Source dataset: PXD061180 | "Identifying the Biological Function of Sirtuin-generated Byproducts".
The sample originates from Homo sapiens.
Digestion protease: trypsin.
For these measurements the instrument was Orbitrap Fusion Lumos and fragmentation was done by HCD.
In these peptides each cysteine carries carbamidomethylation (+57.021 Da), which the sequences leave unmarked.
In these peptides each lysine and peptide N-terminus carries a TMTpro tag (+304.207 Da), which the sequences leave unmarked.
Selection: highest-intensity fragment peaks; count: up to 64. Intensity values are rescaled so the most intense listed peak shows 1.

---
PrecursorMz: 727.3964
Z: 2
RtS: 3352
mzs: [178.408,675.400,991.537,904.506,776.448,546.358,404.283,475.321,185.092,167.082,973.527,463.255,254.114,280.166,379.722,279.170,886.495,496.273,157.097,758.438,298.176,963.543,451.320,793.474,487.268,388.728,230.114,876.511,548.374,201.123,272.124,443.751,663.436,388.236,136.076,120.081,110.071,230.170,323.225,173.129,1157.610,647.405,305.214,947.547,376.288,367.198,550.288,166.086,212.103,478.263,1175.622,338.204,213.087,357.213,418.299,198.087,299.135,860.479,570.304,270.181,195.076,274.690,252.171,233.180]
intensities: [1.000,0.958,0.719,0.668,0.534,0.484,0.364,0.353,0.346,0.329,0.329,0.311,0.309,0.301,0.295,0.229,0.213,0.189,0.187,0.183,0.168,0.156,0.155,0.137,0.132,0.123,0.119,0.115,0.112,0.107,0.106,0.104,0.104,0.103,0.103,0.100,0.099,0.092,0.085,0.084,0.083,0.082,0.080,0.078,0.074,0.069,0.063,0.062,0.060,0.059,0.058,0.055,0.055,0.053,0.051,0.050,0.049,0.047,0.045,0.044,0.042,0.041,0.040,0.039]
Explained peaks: y1 +F = 166.086, y2 +L = 279.170, y4 +PS = 463.255, y5 +S = 550.288, b1 +V = 404.283, b2 +A = 475.321, b3 +A = 546.358, b4 +E = 675.400, b5 +T = 776.448, b6 +Q = 904.506, b7 +S = 991.537, b9 +PS = 1175.622, b5-H2O = 758.438, b6-H2O = 886.495, b7-H2O = 973.527, b9-H2O = 1157.610, a1 = 376.288, a4 = 647.405, a6 = 876.511, a7 = 963.543, int SP-CO = 157.097, int SP-H2O = 167.082, int SL-CO = 173.129, int SP = 185.092, int SL = 201.123, int TQ-H2O = 212.103, int TQ = 230.114, int AAE-H2O = 254.114, int AAE = 272.124, int PSL-H2O = 280.166, int PSL = 298.176, immonium F = 120.081, whole tag = 305.214
Match: VAAETQSPSLF (very strong, 99%)
Modifications: only the fixed ones
Chemical formula: C59[13C]7H105N13[15N]2O21
Mass error: -0.2 ppm
Backbone bonds with an ion: 9 of 10
Protein match: Nuclear pore complex protein Nup50 (NUP50, Q9UKX7)
Measured neutral mass: 1452.778 Da
Cleavage: one end was not made by the enzyme